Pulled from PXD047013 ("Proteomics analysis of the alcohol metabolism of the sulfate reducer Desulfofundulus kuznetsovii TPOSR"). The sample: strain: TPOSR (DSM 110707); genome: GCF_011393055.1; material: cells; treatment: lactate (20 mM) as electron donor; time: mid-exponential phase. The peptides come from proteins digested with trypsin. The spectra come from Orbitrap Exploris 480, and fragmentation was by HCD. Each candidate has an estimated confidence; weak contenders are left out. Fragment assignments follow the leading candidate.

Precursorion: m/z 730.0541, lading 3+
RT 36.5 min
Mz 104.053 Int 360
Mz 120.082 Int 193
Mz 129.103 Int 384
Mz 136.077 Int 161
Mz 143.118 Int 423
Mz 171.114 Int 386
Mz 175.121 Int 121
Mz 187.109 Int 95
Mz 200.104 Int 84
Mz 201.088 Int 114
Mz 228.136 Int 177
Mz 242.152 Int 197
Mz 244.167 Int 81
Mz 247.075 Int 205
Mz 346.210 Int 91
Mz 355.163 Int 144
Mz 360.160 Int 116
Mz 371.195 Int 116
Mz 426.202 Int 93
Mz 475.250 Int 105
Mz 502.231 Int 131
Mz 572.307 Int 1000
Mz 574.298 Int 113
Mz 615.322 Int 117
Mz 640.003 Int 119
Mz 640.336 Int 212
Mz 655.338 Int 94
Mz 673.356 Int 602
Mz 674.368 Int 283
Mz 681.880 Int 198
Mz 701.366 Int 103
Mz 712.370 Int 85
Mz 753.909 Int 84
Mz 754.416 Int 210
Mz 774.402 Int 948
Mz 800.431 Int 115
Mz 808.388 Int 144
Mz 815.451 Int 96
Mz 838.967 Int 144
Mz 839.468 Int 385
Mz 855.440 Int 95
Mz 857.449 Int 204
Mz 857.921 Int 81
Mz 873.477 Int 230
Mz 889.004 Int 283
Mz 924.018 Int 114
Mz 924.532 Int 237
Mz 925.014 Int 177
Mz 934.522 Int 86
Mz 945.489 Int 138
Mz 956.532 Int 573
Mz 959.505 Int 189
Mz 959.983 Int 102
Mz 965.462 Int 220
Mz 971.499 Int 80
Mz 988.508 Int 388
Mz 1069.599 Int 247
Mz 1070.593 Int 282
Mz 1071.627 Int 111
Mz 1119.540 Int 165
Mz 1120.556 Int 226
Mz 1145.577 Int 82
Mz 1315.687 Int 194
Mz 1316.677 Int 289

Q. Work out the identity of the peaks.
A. 572.307: y5, 774.402: y7, 673.356: y6, 956.532: b10, 143.118: a2, 988.508: y9, 171.114: b2, 129.103: y1-H2O, 104.053: imm M, 1069.599: b11, 873.477: y8, 247.075: int(MD), 857.449: b9, 242.152: b3, 1315.687: b13, 1119.540: y10, 355.163: int(PEQ), 502.231: b5, 615.322: b6, 371.195: b4, 360.160: int(IMD), 800.431: b8, 201.088: int(AE), 475.250: y4, 655.338: y6-H2O, 426.202: int(PEQA), 346.210: y3, 200.104: int(QA)

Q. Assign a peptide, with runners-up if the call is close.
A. GLAEMLKGGVIMDVTTPEQAK (prob. 99%)

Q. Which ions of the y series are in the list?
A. y3, y4, y5, y6, y7, y8, y9 and y10.

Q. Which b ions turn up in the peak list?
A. b2, b3, b4, b5, b6, b8, b9, b10, b11 and b13.